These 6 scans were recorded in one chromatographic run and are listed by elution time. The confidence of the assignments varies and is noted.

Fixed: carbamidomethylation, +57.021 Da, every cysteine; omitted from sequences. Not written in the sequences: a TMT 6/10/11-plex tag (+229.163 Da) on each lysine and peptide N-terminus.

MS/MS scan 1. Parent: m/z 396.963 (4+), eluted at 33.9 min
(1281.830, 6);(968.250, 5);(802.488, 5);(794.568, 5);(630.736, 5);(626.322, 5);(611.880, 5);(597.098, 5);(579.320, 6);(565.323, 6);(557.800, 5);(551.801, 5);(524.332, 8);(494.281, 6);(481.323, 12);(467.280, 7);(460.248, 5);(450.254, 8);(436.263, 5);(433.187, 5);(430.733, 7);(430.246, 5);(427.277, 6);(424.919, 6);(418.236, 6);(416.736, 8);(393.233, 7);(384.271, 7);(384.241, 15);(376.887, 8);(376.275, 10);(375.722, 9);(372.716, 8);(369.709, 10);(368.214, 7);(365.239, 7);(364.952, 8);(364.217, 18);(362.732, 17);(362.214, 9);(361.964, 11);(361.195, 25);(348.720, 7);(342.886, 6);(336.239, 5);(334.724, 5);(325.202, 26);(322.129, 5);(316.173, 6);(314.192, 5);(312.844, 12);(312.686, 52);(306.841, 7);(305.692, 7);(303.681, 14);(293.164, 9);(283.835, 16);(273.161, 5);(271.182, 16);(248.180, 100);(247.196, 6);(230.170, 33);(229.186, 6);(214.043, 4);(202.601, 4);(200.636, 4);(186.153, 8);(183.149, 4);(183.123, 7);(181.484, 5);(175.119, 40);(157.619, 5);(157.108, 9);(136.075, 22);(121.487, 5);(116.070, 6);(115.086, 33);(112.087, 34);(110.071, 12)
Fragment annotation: none
Suggested sequence: not identified
Observed mass: 1583.823 Da

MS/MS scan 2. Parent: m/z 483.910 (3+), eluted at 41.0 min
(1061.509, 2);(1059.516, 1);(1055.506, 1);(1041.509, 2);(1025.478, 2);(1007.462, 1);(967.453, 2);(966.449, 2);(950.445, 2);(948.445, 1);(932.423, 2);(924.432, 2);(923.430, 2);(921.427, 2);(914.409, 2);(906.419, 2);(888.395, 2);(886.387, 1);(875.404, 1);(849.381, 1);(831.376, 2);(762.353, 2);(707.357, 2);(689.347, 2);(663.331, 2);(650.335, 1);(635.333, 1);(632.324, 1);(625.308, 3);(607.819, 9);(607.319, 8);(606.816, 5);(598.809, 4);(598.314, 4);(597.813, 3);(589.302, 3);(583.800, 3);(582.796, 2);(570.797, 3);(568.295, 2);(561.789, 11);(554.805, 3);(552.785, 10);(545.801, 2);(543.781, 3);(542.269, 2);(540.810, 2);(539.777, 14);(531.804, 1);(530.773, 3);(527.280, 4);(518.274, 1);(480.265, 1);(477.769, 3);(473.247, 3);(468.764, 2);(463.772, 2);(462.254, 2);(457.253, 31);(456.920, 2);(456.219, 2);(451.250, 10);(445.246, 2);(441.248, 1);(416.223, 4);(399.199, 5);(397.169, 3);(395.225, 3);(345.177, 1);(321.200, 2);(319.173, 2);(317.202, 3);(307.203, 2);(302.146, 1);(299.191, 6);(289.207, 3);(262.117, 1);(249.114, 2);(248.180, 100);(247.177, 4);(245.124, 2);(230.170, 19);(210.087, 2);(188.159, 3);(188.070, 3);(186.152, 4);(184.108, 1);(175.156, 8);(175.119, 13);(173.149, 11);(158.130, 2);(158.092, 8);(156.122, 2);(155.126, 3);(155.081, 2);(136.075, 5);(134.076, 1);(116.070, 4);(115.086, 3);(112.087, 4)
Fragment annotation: none
Suggested sequence: no reliable match
Observed mass: 1448.708 Da

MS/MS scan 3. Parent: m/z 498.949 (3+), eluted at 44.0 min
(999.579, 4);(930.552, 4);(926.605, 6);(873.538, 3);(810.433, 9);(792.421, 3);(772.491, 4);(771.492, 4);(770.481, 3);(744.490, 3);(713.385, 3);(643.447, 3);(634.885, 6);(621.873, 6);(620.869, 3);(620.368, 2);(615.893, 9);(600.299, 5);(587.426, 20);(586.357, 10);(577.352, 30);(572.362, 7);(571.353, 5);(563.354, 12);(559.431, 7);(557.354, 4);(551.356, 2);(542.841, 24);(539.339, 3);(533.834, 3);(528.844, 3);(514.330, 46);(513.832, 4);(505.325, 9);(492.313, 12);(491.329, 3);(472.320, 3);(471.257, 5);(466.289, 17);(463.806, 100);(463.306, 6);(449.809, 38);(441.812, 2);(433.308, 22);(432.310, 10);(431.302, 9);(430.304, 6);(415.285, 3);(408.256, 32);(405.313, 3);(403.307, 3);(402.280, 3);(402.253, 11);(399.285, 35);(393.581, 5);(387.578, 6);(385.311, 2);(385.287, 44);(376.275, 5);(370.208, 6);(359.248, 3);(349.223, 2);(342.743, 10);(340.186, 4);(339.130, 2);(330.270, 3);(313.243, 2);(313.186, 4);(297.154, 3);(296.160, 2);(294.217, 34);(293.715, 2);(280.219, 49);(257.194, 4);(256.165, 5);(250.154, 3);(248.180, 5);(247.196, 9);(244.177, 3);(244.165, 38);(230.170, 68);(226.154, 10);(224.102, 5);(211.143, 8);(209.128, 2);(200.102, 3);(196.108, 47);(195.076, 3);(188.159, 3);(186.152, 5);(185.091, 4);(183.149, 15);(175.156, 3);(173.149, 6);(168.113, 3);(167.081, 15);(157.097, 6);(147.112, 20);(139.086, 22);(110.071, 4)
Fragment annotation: none
Suggested sequence: no confident match
Observed mass: 1493.825 Da

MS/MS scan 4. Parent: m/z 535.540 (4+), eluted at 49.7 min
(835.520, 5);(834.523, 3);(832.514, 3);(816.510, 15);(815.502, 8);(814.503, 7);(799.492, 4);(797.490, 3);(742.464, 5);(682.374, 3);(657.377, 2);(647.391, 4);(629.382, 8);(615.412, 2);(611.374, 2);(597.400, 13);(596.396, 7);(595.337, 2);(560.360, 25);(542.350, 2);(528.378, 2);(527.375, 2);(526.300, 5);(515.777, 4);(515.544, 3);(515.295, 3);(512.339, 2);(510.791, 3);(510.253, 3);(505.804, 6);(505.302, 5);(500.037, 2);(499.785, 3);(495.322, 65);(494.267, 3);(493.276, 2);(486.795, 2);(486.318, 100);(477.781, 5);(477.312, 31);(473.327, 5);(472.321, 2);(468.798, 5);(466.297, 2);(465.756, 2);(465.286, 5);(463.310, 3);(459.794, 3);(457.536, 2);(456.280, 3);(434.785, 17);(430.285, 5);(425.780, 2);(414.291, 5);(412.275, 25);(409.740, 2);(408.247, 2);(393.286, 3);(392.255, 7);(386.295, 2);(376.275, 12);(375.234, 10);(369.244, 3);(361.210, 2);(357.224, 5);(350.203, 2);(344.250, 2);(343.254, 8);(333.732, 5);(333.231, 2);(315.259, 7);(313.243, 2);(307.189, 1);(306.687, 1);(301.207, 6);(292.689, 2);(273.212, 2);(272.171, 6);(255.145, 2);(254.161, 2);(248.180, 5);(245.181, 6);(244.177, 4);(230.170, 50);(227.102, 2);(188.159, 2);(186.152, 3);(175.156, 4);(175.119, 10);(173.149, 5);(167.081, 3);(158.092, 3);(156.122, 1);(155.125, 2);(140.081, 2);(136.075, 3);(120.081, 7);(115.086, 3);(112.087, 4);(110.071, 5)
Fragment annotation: none
Suggested sequence: unknown
Observed mass: 2138.131 Da

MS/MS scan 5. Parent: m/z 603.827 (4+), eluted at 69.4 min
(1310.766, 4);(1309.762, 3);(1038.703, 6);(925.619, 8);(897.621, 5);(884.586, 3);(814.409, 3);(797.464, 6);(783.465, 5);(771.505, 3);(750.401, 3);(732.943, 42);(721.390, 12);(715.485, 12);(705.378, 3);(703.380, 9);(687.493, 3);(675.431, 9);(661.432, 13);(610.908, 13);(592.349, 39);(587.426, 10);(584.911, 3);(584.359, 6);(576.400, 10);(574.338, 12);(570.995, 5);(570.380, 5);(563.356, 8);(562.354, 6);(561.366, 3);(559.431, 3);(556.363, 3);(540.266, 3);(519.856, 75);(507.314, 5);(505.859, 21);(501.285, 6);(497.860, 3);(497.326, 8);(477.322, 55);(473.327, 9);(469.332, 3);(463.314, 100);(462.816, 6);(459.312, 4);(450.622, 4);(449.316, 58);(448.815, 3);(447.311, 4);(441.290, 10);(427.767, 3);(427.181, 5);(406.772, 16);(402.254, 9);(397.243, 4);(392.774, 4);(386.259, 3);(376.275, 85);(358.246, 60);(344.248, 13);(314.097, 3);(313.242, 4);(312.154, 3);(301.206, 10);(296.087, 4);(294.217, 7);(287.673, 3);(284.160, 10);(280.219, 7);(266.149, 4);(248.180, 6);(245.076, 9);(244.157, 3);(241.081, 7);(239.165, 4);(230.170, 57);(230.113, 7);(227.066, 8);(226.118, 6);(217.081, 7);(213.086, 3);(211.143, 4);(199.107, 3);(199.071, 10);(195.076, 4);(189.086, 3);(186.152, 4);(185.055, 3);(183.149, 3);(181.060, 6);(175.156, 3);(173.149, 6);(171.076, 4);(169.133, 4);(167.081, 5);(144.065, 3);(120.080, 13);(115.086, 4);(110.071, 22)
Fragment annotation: none
Suggested sequence: unknown
Observed mass: 2411.279 Da

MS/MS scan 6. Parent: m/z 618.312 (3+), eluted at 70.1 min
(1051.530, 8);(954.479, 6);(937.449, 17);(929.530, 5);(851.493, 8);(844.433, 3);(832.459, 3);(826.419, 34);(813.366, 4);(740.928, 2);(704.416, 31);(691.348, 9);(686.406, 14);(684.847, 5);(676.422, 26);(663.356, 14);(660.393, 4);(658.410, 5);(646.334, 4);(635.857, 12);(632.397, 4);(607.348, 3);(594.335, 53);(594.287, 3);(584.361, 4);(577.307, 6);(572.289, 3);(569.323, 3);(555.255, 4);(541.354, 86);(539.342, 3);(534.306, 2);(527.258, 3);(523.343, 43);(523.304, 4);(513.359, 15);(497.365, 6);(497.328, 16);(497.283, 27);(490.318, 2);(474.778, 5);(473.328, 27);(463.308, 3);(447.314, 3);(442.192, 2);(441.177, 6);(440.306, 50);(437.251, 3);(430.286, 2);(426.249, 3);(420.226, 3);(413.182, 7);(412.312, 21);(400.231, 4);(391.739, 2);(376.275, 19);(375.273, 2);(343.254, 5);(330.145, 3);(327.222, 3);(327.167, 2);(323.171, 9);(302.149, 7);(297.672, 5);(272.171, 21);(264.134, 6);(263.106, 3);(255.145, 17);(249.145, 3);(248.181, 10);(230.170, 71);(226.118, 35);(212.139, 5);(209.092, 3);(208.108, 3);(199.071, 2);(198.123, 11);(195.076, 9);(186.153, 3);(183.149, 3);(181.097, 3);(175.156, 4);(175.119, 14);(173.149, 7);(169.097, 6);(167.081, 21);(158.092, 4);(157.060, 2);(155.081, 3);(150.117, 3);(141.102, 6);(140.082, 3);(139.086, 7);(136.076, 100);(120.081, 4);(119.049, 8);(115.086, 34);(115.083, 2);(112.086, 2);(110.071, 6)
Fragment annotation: none
Suggested sequence: no peptide assigned
Observed mass: 1851.914 Da

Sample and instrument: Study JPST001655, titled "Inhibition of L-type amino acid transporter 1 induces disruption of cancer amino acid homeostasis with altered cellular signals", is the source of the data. The material is from Homo sapiens. The sample: material: biliary tract cancer cells; strain: KKU-100; time: 15 min; extract: Fe(III)-IMAC phosphopeptide enrichment. Proteins were digested with trypsin. The data come from Q Exactive.